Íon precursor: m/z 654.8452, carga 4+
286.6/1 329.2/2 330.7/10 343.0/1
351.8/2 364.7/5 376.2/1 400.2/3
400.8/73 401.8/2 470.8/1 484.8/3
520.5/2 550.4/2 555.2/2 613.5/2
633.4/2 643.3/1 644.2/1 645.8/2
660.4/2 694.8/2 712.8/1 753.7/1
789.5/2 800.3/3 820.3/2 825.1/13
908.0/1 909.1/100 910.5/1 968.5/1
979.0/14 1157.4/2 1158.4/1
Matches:
1. [TMT6plex]-REGIDPAPYYWYTDQRK[TMT6plex] - very high, 99%
Modifications: a TMT 6/10/11-plex tag on the N-terminus and a TMT 6/10/11-plex tag on K17
Molecular formula: C115[13C]8H180N28[15N]2O33
Precursor error: -0.8 ppm
Bonds covered: 4 of 16
Protein's organism: Mus musculus
Interpreted peaks: y3 (660.4), y3++ (330.7), y8++ (694.8), y10++ (825.1), y12++ (909.1), b5 (800.3), b5++ (400.8), b7++ (484.8), b14++ (979.0)

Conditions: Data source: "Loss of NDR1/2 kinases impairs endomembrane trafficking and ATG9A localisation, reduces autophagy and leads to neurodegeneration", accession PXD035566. Taxonomy: Mus musculus. Sample conditions: strain: C57BL/6J background; material: hippocampus; time: postnatal day 20; extract: total proteome (phospho-enrichment flow-through), high-pH reversed-phase fraction; tmt mix: 5 control and 5 Ndr1/2 double knockout hippocampi; fraction: high-pH fraction 4. The enzyme used for digestion was trypsin. Note that the data were acquired on Orbitrap Eclipse with CID fragmentation. Fragment tolerance: 0.5 m/z.